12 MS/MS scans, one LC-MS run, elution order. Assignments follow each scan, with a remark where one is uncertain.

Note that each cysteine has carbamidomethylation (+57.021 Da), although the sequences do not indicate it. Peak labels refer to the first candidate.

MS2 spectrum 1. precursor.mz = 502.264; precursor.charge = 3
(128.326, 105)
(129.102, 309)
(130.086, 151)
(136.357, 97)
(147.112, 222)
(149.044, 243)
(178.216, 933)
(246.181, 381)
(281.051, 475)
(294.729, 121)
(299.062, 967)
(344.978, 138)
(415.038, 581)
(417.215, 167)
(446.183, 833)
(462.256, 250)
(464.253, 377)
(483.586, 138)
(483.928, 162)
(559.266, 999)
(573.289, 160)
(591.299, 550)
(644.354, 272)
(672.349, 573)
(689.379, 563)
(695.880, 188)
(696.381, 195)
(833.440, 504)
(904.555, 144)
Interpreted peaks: 129.102 -> y1-H2O | 130.086 -> y1-NH3 | 147.112 -> y1 | 246.181 -> y2 | 446.183 -> b3 | 462.256 -> y4 | 559.266 -> b4 | 573.289 -> y5-H2O | 591.299 -> y5 | 644.354 -> a5 | 672.349 -> b5 | 833.440 -> y6
Sequence: RCELIK(gg)ESEVK
P(correct): 0.99
Modified residues: a diglycine remnant of ubiquitin on K6
Formula: C62H109N19O22S
Share of listed intensity explained: 48%
Bonds covered: 7 of 10
Protein match: Serine/threonine-protein phosphatase 4 catalytic subunit (PPP4C, P60510)
Protein positions: 16-26
Protein's organism: Homo sapiens
Order not shown by the fragments: R1-E3, S8-E9

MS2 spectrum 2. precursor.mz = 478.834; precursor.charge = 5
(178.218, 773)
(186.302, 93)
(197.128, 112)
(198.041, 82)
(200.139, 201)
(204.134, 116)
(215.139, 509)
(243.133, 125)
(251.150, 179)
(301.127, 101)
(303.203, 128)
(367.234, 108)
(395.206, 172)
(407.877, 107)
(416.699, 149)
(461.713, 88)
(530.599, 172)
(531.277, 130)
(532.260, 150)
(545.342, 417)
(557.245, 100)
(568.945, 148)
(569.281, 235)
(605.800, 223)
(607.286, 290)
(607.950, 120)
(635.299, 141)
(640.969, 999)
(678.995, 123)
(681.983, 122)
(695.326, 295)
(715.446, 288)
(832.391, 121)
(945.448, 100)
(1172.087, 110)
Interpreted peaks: 215.139 -> a2 | 243.133 -> b2 | 251.150 -> internal-IH | 395.206 -> y3 | 416.699 -> y6 2+ | 530.599 -> y11 3+ | 532.260 -> y4 | 568.945 -> y12 3+ | 569.281 -> y12 3+ isotope | 605.800 -> y9 2+ | 607.286 -> y13 3+ | 640.969 -> y14 3+ | 695.326 -> y5 | 832.391 -> y6
Sequence: LENITDDHK(gg)HQIHYHYGR
P(correct): 0.99
Modified residues: a diglycine remnant of ubiquitin on K9
Formula: C104H152N34O32
Share of listed intensity explained: 51%
Bonds covered: 10 of 17
Protein match: Interferon-induced protein with tetratricopeptide repeats 5 (IFIT5, Q13325)
Protein positions: 367-384
Protein's organism: Homo sapiens
Order not shown by the fragments: L1-E2, N3-I4, H8-K9, H10-I12, Y16-R18

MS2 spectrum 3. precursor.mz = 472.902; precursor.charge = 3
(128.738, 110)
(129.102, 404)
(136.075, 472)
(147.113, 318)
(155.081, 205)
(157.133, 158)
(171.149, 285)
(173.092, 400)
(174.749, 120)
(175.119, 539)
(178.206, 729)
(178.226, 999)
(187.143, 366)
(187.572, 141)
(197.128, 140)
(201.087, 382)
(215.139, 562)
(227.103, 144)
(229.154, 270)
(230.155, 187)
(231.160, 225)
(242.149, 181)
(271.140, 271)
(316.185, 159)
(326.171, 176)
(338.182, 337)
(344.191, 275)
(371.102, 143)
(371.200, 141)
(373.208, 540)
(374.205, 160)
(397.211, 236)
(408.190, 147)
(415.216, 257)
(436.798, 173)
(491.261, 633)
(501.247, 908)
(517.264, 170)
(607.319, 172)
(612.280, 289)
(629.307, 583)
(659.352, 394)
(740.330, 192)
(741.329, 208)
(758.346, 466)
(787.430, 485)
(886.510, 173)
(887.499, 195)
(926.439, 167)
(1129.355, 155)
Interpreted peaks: 136.075 -> imm(Y) | 175.119 -> y1 | 338.182 -> y2 | 344.191 -> b2 | 491.261 -> b3 | 501.247 -> y3 | 612.280 -> y4-NH3 | 629.307 -> y4 | 659.352 -> b5 | 740.330 -> y5-H2O | 758.346 -> y5 | 926.439 -> y7
Sequence: TK(gg)FPAEQYYR
P(correct): 0.99
Modified residues: a diglycine remnant of ubiquitin on K2
Formula: C65H93N17O19
Share of listed intensity explained: 34%
Bonds covered: 7 of 9
Protein match: Translin (TSN, Q15631)
Protein positions: 77-86
Protein's organism: Homo sapiens
Order not shown by the fragments: T1-K2, P4-A5

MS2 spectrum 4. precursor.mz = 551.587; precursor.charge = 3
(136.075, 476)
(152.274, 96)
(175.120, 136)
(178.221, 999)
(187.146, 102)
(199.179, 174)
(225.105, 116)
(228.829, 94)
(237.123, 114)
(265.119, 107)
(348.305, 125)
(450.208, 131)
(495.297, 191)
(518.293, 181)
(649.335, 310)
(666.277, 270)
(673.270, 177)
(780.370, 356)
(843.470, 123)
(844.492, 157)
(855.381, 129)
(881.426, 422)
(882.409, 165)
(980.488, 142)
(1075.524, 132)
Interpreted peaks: 136.075 -> imm(Y) | 237.123 -> a2 | 265.119 -> b2 | 518.293 -> y3 | 649.335 -> y4 | 673.270 -> b5 | 780.370 -> y5 | 855.381 -> b7-H2O | 881.426 -> y6 | 980.488 -> y7
Sequence: YTFNM(ox)VTMMK(gg)EK
P(correct): 0.90
Next best: YTFNM(ox)VTMMKEK(gg) (0.10)
Positional isomers that this scan does not fully resolve.
Modified residues: oxidation on M5 and a diglycine remnant of ubiquitin on K10
Formula: C71H113N17O22S3
Share of listed intensity explained: 45%
Bonds covered: 6 of 11
Protein match: Ubiquitin carboxyl-terminal hydrolase 34 (USP34, Q70CQ2)
Protein positions: 2091-2102
Protein's organism: Homo sapiens
Order not shown by the fragments: Y1-T2, F3-M5, K10-K12

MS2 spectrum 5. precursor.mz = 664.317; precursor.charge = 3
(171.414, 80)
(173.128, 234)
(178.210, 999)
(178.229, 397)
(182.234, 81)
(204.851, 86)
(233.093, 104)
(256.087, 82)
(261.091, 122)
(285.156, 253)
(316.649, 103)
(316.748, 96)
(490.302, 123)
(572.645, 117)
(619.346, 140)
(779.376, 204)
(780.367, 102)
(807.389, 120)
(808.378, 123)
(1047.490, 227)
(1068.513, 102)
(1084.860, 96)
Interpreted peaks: 233.093 -> a2 | 261.091 -> b2 | 490.302 -> y3 | 619.346 -> y4 | 779.376 -> y5 | 1047.490 -> b10-H2O
Sequence: EMLPHVGVSDFCETK(gg)K
P(correct): 0.85
Next best: none of these (0.15)
Modified residues: a diglycine remnant of ubiquitin on K15
Formula: C85H135N23O28S2
Share of listed intensity explained: 23%
Bonds covered: 4 of 15
Protein match: DNA-directed RNA polymerase II subunit RPB2 (POLR2B, P30876)
Protein positions: 346-361
Protein's organism: Homo sapiens
Order not shown by the fragments: E1-M2, L3-F11, T14-K16

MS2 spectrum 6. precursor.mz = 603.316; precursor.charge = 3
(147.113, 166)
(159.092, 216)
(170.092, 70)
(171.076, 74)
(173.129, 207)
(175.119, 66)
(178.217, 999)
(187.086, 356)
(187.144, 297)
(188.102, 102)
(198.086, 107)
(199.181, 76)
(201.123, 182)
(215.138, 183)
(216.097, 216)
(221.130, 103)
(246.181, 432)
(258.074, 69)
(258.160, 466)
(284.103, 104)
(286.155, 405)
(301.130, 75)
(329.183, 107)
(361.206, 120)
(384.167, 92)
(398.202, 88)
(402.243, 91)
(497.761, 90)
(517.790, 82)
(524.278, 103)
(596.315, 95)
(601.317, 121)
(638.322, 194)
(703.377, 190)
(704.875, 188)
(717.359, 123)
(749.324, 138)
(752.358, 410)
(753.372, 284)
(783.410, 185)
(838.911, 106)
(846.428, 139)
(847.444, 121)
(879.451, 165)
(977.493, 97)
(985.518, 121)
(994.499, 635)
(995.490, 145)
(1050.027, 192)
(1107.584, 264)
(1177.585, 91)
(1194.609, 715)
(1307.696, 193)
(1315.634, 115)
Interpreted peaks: 147.113 -> y1 | 159.092 -> imm(W) | 173.129 -> internal-LS-CO | 187.144 -> internal-TL-CO | 188.102 -> internal-NT-CO | 198.086 -> internal-NT-H2O | 201.123 -> internal-LS | 215.138 -> internal-TL | 216.097 -> internal-NT | 246.181 -> y2 | 258.160 -> a2 | 286.155 -> b2 | 301.130 -> internal-WN | 329.183 -> internal-NTL | 361.206 -> y3 | 524.278 -> y4 | 596.315 -> b5-H2O | 638.322 -> y5 | 704.875 -> y11 2+ | 752.358 -> y6 | 753.372 -> y12-NH3 2+ | 846.428 -> y13-NH3 2+ | 994.499 -> y7 | 1107.584 -> y8 | 1177.585 -> y9-NH3 | 1194.609 -> y9 | 1307.696 -> y10
Sequence: VWNTLSIK(gg)NNYDVK
P(correct): 0.99
Modified residues: a diglycine remnant of ubiquitin on K8
Formula: C81H126N22O25
Share of listed intensity explained: 61%
Bonds covered: 12 of 13
Protein match: Gem-associated protein 5 (GEMIN5, Q8TEQ6)
Protein positions: 406-419
Protein's organism: Homo sapiens
Order not shown by the fragments: V1-W2

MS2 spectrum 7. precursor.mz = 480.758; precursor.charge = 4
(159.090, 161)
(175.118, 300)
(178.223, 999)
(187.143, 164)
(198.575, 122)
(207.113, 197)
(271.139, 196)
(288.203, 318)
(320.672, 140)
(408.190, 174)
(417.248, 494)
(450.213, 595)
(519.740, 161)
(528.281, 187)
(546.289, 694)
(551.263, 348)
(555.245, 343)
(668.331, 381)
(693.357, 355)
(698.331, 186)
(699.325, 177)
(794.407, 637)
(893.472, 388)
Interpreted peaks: 175.118 -> y1 | 288.203 -> y2 | 417.248 -> y3 | 528.281 -> y4-H2O | 546.289 -> y4 | 555.245 -> b5-H2O | 668.331 -> b6-H2O | 693.357 -> y5 | 794.407 -> y6 | 893.472 -> y7
Sequence: EGKEEIVK(gg)VTFEELR
P(correct): 0.95
Modified residues: a diglycine remnant of ubiquitin on K8
Formula: C84H138N22O29
Share of listed intensity explained: 53%
Bonds covered: 7 of 14
Protein match: Acetoacetyl-CoA synthetase (AACS, Q86V21)
Protein positions: 121-135
Protein's organism: Homo sapiens
Order not shown by the fragments: E1-K8

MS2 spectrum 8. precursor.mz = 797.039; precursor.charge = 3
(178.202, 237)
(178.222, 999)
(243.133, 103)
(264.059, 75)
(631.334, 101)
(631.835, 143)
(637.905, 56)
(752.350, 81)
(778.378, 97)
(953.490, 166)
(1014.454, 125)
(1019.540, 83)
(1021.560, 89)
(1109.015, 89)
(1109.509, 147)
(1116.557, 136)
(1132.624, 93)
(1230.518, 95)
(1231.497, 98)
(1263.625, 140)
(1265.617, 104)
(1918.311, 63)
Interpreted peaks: 752.350 -> y6 | 1014.454 -> y8 | 1109.015 -> y18 2+ | 1109.509 -> y18 2+ isotope | 1230.518 -> y10
Sequence: TASTEADK(gg)KLSEFDVEMSMR
P(correct): 0.30
Next best: TASTEADKK(gg)LSEFDVEMSMR (0.30); none of these (0.40)
Positional isomers that this scan does not fully resolve.

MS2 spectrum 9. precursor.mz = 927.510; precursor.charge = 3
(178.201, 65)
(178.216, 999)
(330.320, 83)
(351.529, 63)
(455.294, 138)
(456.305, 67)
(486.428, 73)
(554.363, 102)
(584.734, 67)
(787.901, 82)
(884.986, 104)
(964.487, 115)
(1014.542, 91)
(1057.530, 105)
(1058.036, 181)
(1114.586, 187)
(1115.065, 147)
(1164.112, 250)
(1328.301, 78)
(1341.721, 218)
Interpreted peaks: 455.294 -> b3 | 554.363 -> b4 | 964.487 -> y19 2+ | 1057.530 -> y21 2+ | 1058.036 -> y21 2+ isotope | 1341.721 -> y14
Sequence: VLK(gg)VLSVCPSNKPAIVEAGGMQALGK
P(correct): 0.60
Next best: none of these (0.40)

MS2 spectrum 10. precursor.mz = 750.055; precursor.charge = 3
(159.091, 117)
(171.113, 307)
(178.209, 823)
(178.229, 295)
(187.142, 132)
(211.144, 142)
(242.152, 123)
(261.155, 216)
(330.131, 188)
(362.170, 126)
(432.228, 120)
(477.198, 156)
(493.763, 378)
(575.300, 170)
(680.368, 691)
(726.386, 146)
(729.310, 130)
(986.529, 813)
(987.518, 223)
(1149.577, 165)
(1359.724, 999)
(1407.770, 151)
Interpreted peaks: 171.113 -> b2 | 211.144 -> internal-IP | 261.155 -> y2 | 330.131 -> internal-DDV | 362.170 -> internal-DVF | 477.198 -> internal-DDVF | 493.763 -> y8 2+ | 575.300 -> y9 2+ | 680.368 -> y11 2+ | 986.529 -> y8 | 1149.577 -> y9 | 1359.724 -> y11
Sequence: AVEDDVFIPLYPK(gg)SAVENK
P(correct): 0.85
Next best: none of these (0.15)
Modified residues: a diglycine remnant of ubiquitin on K13
Formula: C102H158N24O33
Share of listed intensity explained: 66%
Bonds covered: 5 of 18
Protein match: Intron Large complex component GCFC2 (GCFC2, P16383)
Protein positions: 617-635
Protein's organism: Homo sapiens
Order not shown by the fragments: A1-V2, E3-I8, P9-L10, P12-E17, N18-K19

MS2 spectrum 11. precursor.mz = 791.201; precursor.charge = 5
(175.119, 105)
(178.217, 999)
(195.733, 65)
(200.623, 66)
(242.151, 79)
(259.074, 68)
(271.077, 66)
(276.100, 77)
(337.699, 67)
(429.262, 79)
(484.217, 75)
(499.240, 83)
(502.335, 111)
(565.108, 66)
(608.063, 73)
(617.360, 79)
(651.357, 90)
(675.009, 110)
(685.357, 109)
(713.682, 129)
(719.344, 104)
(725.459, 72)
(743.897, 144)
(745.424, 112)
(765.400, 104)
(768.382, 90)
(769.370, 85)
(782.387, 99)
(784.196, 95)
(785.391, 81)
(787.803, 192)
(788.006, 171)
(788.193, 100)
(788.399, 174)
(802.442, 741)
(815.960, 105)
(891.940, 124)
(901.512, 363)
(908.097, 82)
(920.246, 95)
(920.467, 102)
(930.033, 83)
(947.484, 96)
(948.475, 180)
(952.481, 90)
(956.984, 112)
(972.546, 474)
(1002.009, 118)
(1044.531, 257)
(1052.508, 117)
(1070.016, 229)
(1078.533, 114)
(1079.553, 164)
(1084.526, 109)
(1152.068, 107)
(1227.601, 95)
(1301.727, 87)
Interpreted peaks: 175.119 -> y1 | 242.151 -> internal-LQ | 259.074 -> b2-NH3 | 276.100 -> b2 | 499.240 -> b4-H2O | 502.335 -> y4 | 617.360 -> y5 | 651.357 -> y11 2+ | 719.344 -> b19 3+ | 743.897 -> y13 2+ | 745.424 -> y6 | 782.387 -> b7-NH3 | 787.803 -> precursor-NH3 5+ | 788.006 -> precursor-NH3 5+ isotope | 802.442 -> y7 | 891.940 -> b16-NH3 2+ | 901.512 -> y8 | 947.484 -> y16-H2O 2+ | 948.475 -> b17-NH3 2+ | 956.984 -> b17 2+ | 972.546 -> y9 | 1070.016 -> b19-NH3 2+ | 1078.533 -> b19 2+ | 1301.727 -> y11
Sequence: QM(ox)LQGKPLADTMRPDTLQDYFGQSK(gg)AVGQDTLLR
P(correct): 0.90
Modified residues: oxidation on M2 and a diglycine remnant of ubiquitin on K25
Formula: C169H275N49O56S2
Share of listed intensity explained: 49%
Bonds covered: 12 of 33
Protein match: ATPase WRNIP1 (WRNIP1, Q96S55)
Protein positions: 220-253
Protein's organism: Homo sapiens
Order not shown by the fragments: Q1-M2, L3-L17, Q18-D19, Y20-F21, G22-Q23, S24-K25, T31-L33

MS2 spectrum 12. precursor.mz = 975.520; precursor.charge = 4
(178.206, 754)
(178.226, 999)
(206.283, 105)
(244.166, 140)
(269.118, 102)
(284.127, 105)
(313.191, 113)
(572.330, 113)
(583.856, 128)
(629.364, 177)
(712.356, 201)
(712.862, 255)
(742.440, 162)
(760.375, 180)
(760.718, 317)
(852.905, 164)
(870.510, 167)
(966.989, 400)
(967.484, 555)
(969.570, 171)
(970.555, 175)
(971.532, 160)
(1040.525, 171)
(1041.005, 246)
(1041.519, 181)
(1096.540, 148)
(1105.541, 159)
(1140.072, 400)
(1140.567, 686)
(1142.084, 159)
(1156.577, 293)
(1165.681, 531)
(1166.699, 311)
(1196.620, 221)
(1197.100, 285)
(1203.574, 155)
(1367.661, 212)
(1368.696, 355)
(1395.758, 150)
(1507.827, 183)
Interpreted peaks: 244.166 -> y2 | 572.330 -> y5 | 629.364 -> y6 | 712.356 -> b12 2+ | 712.862 -> b12 2+ isotope | 742.440 -> y7 | 760.375 -> b20 3+ | 852.905 -> b15-H2O 2+ | 870.510 -> y8 | 966.989 -> b17 2+ | 967.484 -> b17 2+ isotope | 969.570 -> y9 | 1040.525 -> b18 2+ | 1140.072 -> b20 2+ | 1140.567 -> b20 2+ isotope | 1165.681 -> y11 | 1196.620 -> b21 2+ | 1367.661 -> b24 2+ | 1507.827 -> y14
Sequence: K(gg)PSPEELDKGIDPDSPLFQAILDNPVVQLGLTNPK
P(correct): 0.50
Next best: KPSPEELDK(gg)GIDPDSPLFQAILDNPVVQLGLTNPK (0.35)
Positional isomers that this scan does not fully resolve.
Protein match: Ubiquitin-associated domain-containing protein 1 (UBAC1, Q9BSL1)
Protein positions: 330-364
Protein's organism: Homo sapiens

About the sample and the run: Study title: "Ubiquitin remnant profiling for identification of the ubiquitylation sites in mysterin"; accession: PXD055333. The sample was prepared from Homo sapiens. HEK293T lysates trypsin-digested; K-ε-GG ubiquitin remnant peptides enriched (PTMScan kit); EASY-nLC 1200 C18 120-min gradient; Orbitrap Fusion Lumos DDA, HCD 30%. Recorded for this sample: strain: HEK293T; material: cells; genotype: mysterin RING finger mutant (H4014N) overexpression; extract: K-ε-GG ubiquitin remnant peptide enrichment. Protease used: trypsin. Instrument: Orbitrap Fusion Lumos (fragmentation by HCD).